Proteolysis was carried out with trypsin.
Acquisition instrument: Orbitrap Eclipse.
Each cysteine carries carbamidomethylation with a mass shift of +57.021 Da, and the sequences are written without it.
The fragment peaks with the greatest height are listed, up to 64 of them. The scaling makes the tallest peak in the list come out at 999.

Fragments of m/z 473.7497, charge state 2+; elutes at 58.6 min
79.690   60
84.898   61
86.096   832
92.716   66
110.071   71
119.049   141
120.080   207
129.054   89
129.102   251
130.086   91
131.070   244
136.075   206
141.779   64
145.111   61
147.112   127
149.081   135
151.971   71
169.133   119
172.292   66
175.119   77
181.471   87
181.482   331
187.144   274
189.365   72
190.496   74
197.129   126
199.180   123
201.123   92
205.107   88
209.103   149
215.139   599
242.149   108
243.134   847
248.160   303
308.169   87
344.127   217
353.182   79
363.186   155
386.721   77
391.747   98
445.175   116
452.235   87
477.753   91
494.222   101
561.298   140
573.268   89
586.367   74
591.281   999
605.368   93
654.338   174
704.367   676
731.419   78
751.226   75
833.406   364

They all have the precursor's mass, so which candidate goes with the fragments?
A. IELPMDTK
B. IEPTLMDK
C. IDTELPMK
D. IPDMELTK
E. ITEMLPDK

Selected: A, IELPMDTK. Series b and y, matched ions: 8 for A, 4 for B, 2 for C, 3 for D and 3 for E.

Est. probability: 0.99
Matched peaks:
m/z 147.11: y1
m/z 248.16: y2
m/z 363.19: y3
m/z 494.22: y4
m/z 591.28: y5
m/z 704.37: y6
m/z 833.41: y7
m/z 243.13: b2
m/z 129.10: y1-H2O
m/z 130.09: y1-NH3
m/z 573.27: y5-H2O
m/z 215.14: a2
m/z 344.13: PMD internal
m/z 445.18: PMDT internal
m/z 86.10: Imm-L/I